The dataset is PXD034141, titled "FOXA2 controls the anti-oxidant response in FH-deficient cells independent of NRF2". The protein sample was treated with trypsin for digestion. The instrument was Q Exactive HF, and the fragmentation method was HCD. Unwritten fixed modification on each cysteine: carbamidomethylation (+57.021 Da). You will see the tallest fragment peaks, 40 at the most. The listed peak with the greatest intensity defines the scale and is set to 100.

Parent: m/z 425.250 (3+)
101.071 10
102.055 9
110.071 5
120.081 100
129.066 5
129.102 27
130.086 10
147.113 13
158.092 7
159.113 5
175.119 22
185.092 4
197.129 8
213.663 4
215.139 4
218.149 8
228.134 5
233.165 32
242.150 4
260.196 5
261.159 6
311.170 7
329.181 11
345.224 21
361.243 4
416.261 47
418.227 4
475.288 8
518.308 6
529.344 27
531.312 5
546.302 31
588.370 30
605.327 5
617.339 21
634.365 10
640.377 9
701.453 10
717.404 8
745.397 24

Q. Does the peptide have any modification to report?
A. Nope.

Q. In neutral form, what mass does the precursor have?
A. Result 1272.728 Da; calc: (m/z − 1.00728) × 3.

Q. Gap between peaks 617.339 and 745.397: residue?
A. The step is 128.058; glutamine (Q) has residue mass 128.059 and matches it.

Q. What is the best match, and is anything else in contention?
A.
1. RIFEAQIAGLR 99%

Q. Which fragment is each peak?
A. 120.081 -> imm. F, 416.261 -> y4, 233.165 -> int IF-28, 546.302 -> b4, 529.344 -> y5, 745.397 -> b6, 175.119 -> y1, 617.339 -> b5, 345.224 -> y3, 101.071 -> imm. Q, 640.377 -> y6-17, 102.055 -> imm. E, 717.404 -> a6, 158.092 -> y1-17, 518.308 -> a4, 261.159 -> int IF, 129.066 -> int AG, 242.150 -> int QI

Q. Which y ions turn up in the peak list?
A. y1, y3, y4 and y5.

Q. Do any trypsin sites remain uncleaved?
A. Uncut after R1; total 1.